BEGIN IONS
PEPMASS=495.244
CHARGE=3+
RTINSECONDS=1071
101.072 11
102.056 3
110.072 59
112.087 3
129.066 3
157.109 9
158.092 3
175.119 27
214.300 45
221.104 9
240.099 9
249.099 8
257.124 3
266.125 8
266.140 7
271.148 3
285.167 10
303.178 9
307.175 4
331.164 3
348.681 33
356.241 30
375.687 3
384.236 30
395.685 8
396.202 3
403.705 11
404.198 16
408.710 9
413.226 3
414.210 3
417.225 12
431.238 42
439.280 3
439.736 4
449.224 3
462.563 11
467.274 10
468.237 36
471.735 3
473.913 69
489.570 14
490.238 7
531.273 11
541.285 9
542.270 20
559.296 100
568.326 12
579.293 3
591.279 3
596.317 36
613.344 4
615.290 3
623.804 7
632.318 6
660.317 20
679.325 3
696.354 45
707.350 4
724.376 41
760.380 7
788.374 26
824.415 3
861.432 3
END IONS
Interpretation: RQVM[Oxidation]EQHQQQR - 99%
PTMs: oxidation on M4
Elemental formula: C58H98N24O20S
Monoisotopic mass: 1482.7110 Da
Explained intensity: 76%
Protein: Ena/VASP-like protein (EVL, Q9UI08)
Position in protein: 139-149
Organism: Homo sapiens
Order taken from the database: R1-Q2
Assigned peaks:
559.296: y4
473.913: parent-64(3+)
110.072: imm H
696.354: y5
431.238: y3
724.376: b6-64
596.317: b5-64
348.681: y5(2+)
356.241: a3
384.236: b3
175.119: y1
788.374: b6
542.270: y4-17
660.317: b5
404.198: y6-17(2+)
489.570: parent-17(3+)
531.273: b4
101.072: imm Q
285.167: b2
467.274: b4-64
541.285: y4-18
303.178: y2
157.109: y1-18
266.125: int(QH)
266.140: b4(2+)
760.380: a6
632.318: a5
679.325: y5-17
861.432: b7-64
824.415: y6
414.210: y3-17
413.226: y3-18
591.279: b9(2+)
158.092: y1-17
257.124: int(QQ)
102.056: imm E
112.087: imm R-17

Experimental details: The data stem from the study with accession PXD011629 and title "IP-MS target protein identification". Recorded for this sample: material: SDS-PAGE gel band of immunoprecipitate; treatment: immunoprecipitation with monoclonal antibody; extract: antibody pull-down, in-gel digest. Enzymatic digestion was performed using trypsin. Fragmentation used: HCD.